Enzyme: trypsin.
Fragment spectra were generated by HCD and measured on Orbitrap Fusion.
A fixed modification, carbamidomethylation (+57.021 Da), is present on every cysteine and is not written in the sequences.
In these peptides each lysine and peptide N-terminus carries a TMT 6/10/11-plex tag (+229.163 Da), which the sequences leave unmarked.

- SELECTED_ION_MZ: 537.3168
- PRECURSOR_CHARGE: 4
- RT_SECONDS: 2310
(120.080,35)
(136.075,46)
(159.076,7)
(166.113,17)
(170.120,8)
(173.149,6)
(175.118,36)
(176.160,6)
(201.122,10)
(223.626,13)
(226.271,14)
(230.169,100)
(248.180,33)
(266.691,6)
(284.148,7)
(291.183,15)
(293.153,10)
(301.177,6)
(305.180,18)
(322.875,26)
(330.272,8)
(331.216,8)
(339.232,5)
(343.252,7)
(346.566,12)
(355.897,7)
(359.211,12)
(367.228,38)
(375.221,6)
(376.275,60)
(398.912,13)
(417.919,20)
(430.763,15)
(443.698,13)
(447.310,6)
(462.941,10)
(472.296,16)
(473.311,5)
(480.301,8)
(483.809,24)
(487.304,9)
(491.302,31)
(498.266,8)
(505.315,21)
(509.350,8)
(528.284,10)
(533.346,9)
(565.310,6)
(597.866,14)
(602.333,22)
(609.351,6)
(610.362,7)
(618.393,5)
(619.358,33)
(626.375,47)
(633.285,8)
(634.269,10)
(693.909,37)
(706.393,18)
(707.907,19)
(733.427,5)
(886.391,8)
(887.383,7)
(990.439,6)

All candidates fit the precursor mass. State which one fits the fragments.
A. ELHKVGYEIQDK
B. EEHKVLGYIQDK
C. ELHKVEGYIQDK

C fits best.

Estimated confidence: 0.99
Fragment ions: imm. Y 136.08 | tag ion 230.17 | y3-H2O++ 301.18 | b3++ 305.18 | b4+++ 322.88 | a1+ 331.22 | b5+++ 355.90 | b1+ 359.21 | y1+ 376.28 | b6+++ 398.91 | b7+++ 417.92 | b2+ 472.30 | b4++ 483.81 | y2+ 491.30 | b5++ 533.35 | b6++ 597.87 | y3-NH3+ 602.33 | b3+ 609.35 | y3+ 619.36 | b7++ 626.38 | b8++ 707.91